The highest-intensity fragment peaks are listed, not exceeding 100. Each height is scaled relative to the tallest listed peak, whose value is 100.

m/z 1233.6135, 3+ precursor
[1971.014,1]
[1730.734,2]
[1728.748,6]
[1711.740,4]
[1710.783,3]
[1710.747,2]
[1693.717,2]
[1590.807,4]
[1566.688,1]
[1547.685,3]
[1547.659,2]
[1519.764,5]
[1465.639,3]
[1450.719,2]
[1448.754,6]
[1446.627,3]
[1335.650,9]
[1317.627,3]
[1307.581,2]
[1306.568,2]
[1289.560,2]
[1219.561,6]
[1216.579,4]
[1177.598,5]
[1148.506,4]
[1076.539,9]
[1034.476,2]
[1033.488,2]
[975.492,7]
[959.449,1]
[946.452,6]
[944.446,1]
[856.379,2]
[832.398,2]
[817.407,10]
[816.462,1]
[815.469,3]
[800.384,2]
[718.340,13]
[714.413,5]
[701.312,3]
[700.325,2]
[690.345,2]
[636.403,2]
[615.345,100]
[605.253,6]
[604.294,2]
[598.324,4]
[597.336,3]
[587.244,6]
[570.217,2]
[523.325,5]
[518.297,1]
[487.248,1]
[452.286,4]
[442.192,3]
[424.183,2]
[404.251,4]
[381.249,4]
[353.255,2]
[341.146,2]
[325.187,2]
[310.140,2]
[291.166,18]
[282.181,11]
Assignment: NPETYIVESDASSATYPLAVAAITGTTC[+57.0215]TVPNIGSK
ID confidence: confident, 99%
Modified residues: carbamidomethylation on C28
Formula: C160H256N40O58S
Matched intensity: 91%
Stretches of unproven order: N1-E3, S13-Y16, P17-V20, T24-G25, G34-K36
Annotation:
- y3, 291.166
- y4, 404.251
- y5, 518.297
- y6, 615.345
- y7, 714.413
- y8, 815.469
- y9, 975.492
- y10, 1076.539
- y11, 1177.598
- y13, 1335.650
- y14, 1448.754
- y15, 1519.764
- y16, 1590.807
- b3, 341.146
- b4, 442.192
- b5, 605.253
- b6, 718.340
- b7, 817.407
- b8, 946.452
- b9, 1033.488
- b10, 1148.506
- b11, 1219.561
- b12, 1306.568
- b16, 1728.748
- y6-H2O, 597.336
- y6-NH3, 598.324
- y12-H2O, 1216.579
- y13-H2O, 1317.627
- b4-H2O, 424.183
- b5-H2O, 587.244
- b6-H2O, 700.325
- b6-NH3, 701.312
- b7-NH3, 800.384
- b12-NH3, 1289.560
- b14-H2O, 1446.627
- b15-H2O, 1547.685
- b16-H2O, 1710.747
- b16-NH3, 1711.740
- a6, 690.345
- int. PLA, 282.181
- int. PNI, 325.187
- int. PLAV, 381.249
- int. PLAVA, 452.286
- int. PLAVAA, 523.325
- int. PETYI, 604.294
- b12 iso1, 1307.581

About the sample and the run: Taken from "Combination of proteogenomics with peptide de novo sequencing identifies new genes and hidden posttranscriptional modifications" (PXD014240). The sample under study is from Sordaria macrospora. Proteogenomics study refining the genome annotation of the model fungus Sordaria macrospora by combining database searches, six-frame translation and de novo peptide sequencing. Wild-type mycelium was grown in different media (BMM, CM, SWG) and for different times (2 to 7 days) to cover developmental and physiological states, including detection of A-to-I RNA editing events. Conditions of this sample: strain: R19027 (wild type); genotype: wild type; genome: PRJNA391581; material: mycelium; time: 7 days; medium: BMM liquid medium; method: trypsin digestion, pH 8. The digest was prepared with trypsin.